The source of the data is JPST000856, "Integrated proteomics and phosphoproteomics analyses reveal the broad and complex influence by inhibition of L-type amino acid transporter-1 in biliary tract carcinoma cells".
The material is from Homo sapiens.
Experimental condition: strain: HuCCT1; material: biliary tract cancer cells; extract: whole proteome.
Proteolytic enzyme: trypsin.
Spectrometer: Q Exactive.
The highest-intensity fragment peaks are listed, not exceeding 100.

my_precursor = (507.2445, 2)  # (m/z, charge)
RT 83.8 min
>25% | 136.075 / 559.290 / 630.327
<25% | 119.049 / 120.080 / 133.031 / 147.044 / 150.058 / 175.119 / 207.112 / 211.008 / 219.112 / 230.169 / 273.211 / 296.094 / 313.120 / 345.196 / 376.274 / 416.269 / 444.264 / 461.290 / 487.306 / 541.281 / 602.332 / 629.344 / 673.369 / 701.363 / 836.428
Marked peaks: 136.075: imm. Y, 150.058: y1, 230.169: whole tag, 313.120: y2, 345.196: b1, 416.269: a2, 444.264: b2, 541.281: b3-H2O, 559.290: b3, 602.332: a4, 630.327: b4, 673.369: a5, 701.363: b5
Match: (+229.16)-DVDAAYM
Reliability: firm
Next best: none in contention
Calculated mass: 1012.4738 Da
Intensity explained: 88%
Cleavages seen: 6 of 6
Measured neutral mass: 1012.474 Da
Termini: one end was not made by the enzyme